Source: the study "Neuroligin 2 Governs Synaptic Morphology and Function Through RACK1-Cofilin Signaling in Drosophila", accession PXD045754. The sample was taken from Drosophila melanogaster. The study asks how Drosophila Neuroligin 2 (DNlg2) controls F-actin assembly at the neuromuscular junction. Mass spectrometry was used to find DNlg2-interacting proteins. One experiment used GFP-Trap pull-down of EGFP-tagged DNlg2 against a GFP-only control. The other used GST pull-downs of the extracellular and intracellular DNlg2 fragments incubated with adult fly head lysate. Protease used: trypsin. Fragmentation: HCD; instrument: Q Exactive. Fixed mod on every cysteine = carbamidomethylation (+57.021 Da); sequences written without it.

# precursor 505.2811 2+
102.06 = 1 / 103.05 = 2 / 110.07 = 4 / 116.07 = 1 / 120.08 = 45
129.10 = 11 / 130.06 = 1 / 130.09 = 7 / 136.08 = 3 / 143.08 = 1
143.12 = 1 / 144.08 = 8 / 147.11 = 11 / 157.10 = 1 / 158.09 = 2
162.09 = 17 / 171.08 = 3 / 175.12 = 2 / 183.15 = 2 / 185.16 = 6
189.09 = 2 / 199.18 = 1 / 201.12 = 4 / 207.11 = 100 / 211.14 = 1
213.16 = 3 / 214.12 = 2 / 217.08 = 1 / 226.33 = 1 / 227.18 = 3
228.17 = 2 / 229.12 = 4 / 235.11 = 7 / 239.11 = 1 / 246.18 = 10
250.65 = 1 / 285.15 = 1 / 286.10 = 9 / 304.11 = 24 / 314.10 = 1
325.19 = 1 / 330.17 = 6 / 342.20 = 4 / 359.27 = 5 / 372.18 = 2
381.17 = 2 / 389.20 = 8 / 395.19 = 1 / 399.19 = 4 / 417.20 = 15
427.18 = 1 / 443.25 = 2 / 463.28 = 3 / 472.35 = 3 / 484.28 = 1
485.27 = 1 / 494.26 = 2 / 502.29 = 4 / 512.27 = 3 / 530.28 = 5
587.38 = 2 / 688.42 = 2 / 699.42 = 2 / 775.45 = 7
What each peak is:
147.11 y1 +K
246.18 y2 +V
359.27 y3 +L
472.35 y4 +L
587.38 y5 +D
688.42 y6 +T
775.45 y7 +S
235.11 b2 +SF
129.10 y1-H2O
130.09 y1-NH3
228.17 y2-H2O
207.11 a2
171.08 internal ST-H2O
185.16 internal LV-CO
189.09 internal ST
199.18 internal LL-CO
201.12 internal DL-CO
213.16 internal LV
217.08 internal TD
227.18 internal LL
229.12 internal DL
286.10 internal STD-H2O
304.11 internal STD
330.17 internal TDL
342.20 internal DLL
417.20 internal STDL
443.25 internal TDLL
120.08 Imm-F
Best match: SFSTDLLVK
How sure: 99%
Modified residues: none | Molecular formula: C46H76N10O15 | Calculated mass: 1008.5492 Da | Error: -1.5 ppm | Matched intensity: 76% | Bond coverage: 7 of 8 | Observed mass: 1008.548 Da